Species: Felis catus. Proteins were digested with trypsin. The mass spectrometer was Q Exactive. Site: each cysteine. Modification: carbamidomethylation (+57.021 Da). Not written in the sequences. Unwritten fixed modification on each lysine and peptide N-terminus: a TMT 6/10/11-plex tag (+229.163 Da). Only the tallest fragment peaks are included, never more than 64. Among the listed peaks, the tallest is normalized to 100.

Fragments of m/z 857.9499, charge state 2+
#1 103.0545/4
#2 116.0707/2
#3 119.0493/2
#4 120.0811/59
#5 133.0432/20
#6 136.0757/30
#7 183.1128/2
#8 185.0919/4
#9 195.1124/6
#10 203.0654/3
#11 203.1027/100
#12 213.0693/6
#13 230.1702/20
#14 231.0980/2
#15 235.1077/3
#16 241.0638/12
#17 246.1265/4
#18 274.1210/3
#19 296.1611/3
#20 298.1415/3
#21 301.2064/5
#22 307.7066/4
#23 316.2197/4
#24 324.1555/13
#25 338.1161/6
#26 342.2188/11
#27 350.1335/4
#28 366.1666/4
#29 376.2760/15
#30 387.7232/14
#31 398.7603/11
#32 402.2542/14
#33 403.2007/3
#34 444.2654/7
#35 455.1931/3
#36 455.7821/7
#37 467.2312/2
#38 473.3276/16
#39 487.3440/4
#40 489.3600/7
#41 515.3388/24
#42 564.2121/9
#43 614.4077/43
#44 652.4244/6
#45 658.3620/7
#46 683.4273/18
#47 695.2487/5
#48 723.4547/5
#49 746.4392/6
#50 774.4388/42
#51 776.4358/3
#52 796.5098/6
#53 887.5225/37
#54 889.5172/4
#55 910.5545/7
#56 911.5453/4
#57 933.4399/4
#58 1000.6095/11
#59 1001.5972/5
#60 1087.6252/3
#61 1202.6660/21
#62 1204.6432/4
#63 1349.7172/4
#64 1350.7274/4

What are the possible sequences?
* ATLVCLISDFYPS (confidence 99%)

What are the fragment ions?
203.1027 y2, 120.0811 imm. F, 614.4077 b4, 774.4388 b5, 887.5225 b6, 136.0757 imm. Y, 515.3388 b3, 1202.6660 b9, 133.0432 imm. C(cam), 230.1702 whole tag, 402.2542 b2, 1000.6095 b7, 746.4392 a5, 301.2064 b1, 487.3440 a3, 185.0919 y2-H2O, 246.1265 CL-CO internal, 366.1666 y3, 350.1335 SDF internal, 203.0654 SD internal, 274.1210 CL internal

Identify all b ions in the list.
b1, b2, b3, b4, b5, b6, b7 and b9.

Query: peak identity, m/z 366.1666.
The peak at m/z 366.1666 belongs to y3, i.e. the last 3 residues (YPS), charge 1+.

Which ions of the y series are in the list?
y2 and y3.

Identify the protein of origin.
Ig lambda variable (A0A291NHA2), residues 159 to 171 (shared; other genes: 49).